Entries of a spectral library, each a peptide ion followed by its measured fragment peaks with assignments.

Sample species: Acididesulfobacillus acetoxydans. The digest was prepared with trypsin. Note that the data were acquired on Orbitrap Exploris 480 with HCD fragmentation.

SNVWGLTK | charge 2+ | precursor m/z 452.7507
101.07	9	?
129.10	42	y(1)-H2O
136.08	9	?
147.11	12	y(1)
155.08	11	?
157.06	7	?
169.10	8	?
183.15	20	?
185.09	16	?
186.12	9	?
197.13	17	?
202.08	35	b(2)
211.15	10	?
213.09	26	?
215.14	33	?
243.14	10	?
248.16	13	y(2)
256.13	14	?
284.13	44	b(3)-NH3
334.85	17	?
385.22	19	?
395.73	100	?
417.26	11	?
418.27	26	y(4)
424.22	11	?
442.21	12	?
484.29	13	?
501.77	40	?
532.35	25	?
558.31	8	?
570.37	8	?
580.32	50	?
599.32	90	?
604.35	30	y(5)
643.38	17	?
693.41	17	?
698.39	17	?
703.42	17	y(6)
790.46	63	?
905.49	13	?
Reliability: 0.99